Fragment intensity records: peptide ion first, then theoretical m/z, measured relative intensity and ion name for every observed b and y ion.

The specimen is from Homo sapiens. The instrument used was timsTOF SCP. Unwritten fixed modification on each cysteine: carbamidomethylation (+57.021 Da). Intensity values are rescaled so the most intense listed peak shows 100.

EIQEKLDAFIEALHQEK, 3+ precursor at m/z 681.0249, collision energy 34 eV
427.722: 100 <y(7)^2>
428.724: 83 <b(7)^2>
725.394: 81 <y(6)>
327.682: 74 <y(5)^2>
363.201: 71 <y(6)^2>
707.372: 70 <y(12)^2>
819.430: 64 <b(14)^2>
650.830: 60 <y(11)^2>
371.211: 59 <b(6)^2>
594.319: 59 <b(10)^2>
404.214: 54 <y(3)>
371.193: 51 <b(3)>
557.798: 45 <y(9)^2>
500.235: 45 <b(4)>
541.273: 45 <y(4)>
771.420: 42 <y(13)^2>
243.134: 41 <b(2)>
694.359: 41 <b(12)^2>
484.264: 39 <y(8)^2>
967.521: 38 <y(8)>
835.941: 35 <y(14)^2>
883.460: 35 <b(15)^2>
654.357: 32 <y(5)>
854.437: 30 <y(7)>
628.330: 29 <b(5)>
741.414: 26 <b(6)>
1074.547: 16 <b(9)>
856.441: 9 <b(7)>
927.478: 9 <b(8)>

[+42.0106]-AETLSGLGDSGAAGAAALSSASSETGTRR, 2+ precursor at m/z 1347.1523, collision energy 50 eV
457.229: 100 <b(4)>
590.337: 93 <y(5)>
489.289: 81 <y(4)>
544.261: 80 <b(5)>
243.098: 70 <b(2)>
601.283: 43 <b(6)>
344.145: 38 <b(3)>

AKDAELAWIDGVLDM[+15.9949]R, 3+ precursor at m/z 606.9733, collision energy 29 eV
443.227: 100 <b(8)^2>
315.166: 68 <b(3)>
699.367: 66 <b(7)>
810.390: 61 <y(14)^2>
322.154: 52 <y(2)>
550.265: 50 <y(4)>
560.776: 46 <y(9)^2>
628.330: 46 <b(6)>
885.446: 40 <b(8)>
437.181: 39 <y(3)>
821.382: 38 <y(7)>
706.355: 36 <y(6)>
934.466: 31 <y(8)>
411.195: 25 <y(7)^2>
386.203: 24 <b(4)>
515.246: 16 <b(5)>
557.282: 7 <b(10)^2>

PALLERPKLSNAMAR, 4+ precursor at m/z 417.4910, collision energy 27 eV
377.197: 100 <y(3)>
282.181: 69 <b(3)>
246.156: 68 <y(2)>
562.277: 67 <y(5)>
524.308: 61 <b(5)>
636.846: 61 <y(11)^2>
494.274: 60 <y(9)^2>
649.309: 55 <y(6)>
693.388: 55 <y(12)^2>
445.747: 54 <y(8)^2>
572.324: 54 <y(10)^2>
389.235: 49 <b(7)^2>
762.393: 45 <y(7)>
448.234: 43 <y(4)>
711.400: 37 <b(13)^2>
987.540: 31 <y(9)>
509.824: 21 <b(9)^2>
890.488: 7 <y(8)>

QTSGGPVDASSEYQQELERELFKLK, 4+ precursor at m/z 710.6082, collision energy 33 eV
467.298: 100 <y(7)^2>
528.241: 98 <b(6)>
388.292: 59 <y(3)>
627.310: 58 <b(7)>
588.361: 54 <y(9)^2>
742.337: 53 <b(8)>
970.510: 53 <y(15)^2>
1049.544: 53 <y(17)^2>
317.146: 51 <b(3)>
862.473: 49 <y(13)^2>
777.487: 41 <y(6)>
431.188: 39 <b(5)>
926.994: 36 <y(14)^2>
1156.592: 35 <y(19)^2>
716.912: 31 <y(11)^2>
260.197: 30 <y(2)>
1014.026: 23 <y(16)^2>
780.941: 20 <y(12)^2>
1107.058: 20 <y(18)^2>